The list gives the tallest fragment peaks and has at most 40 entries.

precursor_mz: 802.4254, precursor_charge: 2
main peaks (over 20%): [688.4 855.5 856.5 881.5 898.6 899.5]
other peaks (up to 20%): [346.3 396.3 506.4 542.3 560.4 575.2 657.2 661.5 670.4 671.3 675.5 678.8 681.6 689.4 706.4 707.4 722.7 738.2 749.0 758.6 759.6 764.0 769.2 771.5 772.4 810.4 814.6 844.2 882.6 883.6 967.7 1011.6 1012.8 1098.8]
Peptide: FTEQSLPNDLLK[+43.0058]R
Est. probability: 40%
Explained peaks:
346.3 → y2
575.2 → b5-18
670.4 → y5-17
688.4 → b6-18
706.4 → b6
707.4 → b6 13C
881.5 → y7-17
898.6 → y7
899.5 → y7 13C
1011.6 → y8
1098.8 → y9

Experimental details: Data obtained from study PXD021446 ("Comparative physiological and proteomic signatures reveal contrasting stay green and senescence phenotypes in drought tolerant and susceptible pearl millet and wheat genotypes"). Organisms in this study: Triticum aestivum and [Pennisetum] glaucum subsp. monodii. The protein sample was treated with trypsin for digestion. Fragment spectra were generated by CID and measured on LTQ Orbitrap Elite. MS2 resolution: low (0.5 m/z tolerance).